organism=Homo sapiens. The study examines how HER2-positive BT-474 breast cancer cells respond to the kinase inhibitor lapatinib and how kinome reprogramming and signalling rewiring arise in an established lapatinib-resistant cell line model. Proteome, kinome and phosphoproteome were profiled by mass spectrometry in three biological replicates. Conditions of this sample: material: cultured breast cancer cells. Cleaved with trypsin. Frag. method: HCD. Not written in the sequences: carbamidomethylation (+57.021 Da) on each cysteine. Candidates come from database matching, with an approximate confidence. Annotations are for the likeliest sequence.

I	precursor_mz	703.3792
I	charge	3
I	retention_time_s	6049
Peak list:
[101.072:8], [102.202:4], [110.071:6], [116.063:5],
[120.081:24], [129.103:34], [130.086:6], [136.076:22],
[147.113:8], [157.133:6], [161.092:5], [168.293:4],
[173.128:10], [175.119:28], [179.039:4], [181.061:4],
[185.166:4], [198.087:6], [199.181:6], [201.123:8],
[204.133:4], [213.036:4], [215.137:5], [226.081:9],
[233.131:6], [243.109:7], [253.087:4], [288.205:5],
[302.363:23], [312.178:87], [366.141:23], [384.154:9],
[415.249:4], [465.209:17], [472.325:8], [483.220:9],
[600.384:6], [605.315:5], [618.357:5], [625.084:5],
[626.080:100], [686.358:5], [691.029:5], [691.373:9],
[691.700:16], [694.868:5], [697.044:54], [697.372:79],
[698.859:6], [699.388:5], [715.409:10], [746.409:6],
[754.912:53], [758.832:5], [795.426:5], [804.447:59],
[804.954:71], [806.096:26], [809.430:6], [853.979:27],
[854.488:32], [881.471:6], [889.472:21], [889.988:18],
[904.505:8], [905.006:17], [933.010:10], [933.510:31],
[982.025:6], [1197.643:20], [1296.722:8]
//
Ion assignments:
y2+	312.178
precursor-NH3+++	697.372
y14++ isotope	804.954
y14++	804.447
precursor-H2O+++	697.044
y13++	754.912
y15++ isotope	854.488
y17++ isotope	933.510
y1+	175.119
y15++	853.979
b17-H2O++	889.472
y16++ isotope	905.006
int. TV-CO	173.128
y17++	933.010
b5-NH3+	483.220
b2-NH3+	226.081
b4-NH3+	384.154
int. TV	201.123
y16++	904.505
a1+	101.072
b2+	243.109
H immonium	110.071
Assignment: QNGTVVGTDIAELLLRDHR with an M+1 precursor
Probability: 85%
Formula: C89H151N29O30
Calculated monoisotopic mass: 2106.1182 Da
Share of listed intensity explained: 55%
Bond coverage: 7 of 18
Organism: Homo sapiens